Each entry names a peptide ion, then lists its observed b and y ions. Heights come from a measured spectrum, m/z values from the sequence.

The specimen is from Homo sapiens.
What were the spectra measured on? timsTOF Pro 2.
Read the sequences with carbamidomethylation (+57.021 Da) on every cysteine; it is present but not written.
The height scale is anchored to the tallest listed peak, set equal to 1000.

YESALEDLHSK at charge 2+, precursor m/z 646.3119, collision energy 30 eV
<peaks>
	Ion at 293.1132, int. 923 "b2"
	Ion at 380.1452, int. 687 "b3"
	Ion at 451.1823, int. 1000 "b4"
	Ion at 484.2878, int. 615 "y4"
	Ion at 564.2664, int. 698 "b5"
	Ion at 599.3148, int. 858 "y5"
	Ion at 728.3574, int. 509 "y6"
	Ion at 808.3359, int. 160 "b7"
	Ion at 841.4414, int. 539 "y7"
	Ion at 912.4785, int. 574 "y8"
	Ion at 921.4200, int. 497 "b8"
	Ion at 999.5106, int. 882 "y9"
	Ion at 1128.5531, int. 746 "y10"
	Ion at 1145.5110, int. 604 "b10"
</peaks>

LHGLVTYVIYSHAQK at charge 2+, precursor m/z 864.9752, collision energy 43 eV
<peaks>
	Ion at 251.1503, int. 756 "b2"
	Ion at 308.1717, int. 1000 "b3"
	Ion at 346.2085, int. 504 "y3"
	Ion at 483.2674, int. 443 "y4"
	Ion at 520.3242, int. 954 "b5"
	Ion at 621.3719, int. 435 "b6"
	Ion at 733.3628, int. 557 "y6"
	Ion at 784.4352, int. 443 "b7"
	Ion at 846.4468, int. 473 "y7"
	Ion at 883.5036, int. 397 "b8"
	Ion at 945.5153, int. 489 "y8"
	Ion at 996.5877, int. 382 "b9"
	Ion at 1108.5786, int. 69 "y9"
	Ion at 1159.6510, int. 473 "b10"
	Ion at 1209.6262, int. 84 "y10"
	Ion at 1246.6830, int. 702 "b11"
	Ion at 1308.6947, int. 374 "y11"
	Ion at 1478.8002, int. 351 "y13"
</peaks>

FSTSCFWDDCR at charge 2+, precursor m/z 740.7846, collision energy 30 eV
<peaks>
	Ion at 565.2035, int. 1000 "y4"
	Ion at 751.2828, int. 844 "y5"
	Ion at 898.3512, int. 635 "y6"
	Ion at 1058.3818, int. 240 "y7"
	Ion at 1145.4139, int. 635 "y8"
	Ion at 1146.4197, int. 587 "b9"
	Ion at 1246.4615, int. 461 "y9"
</peaks>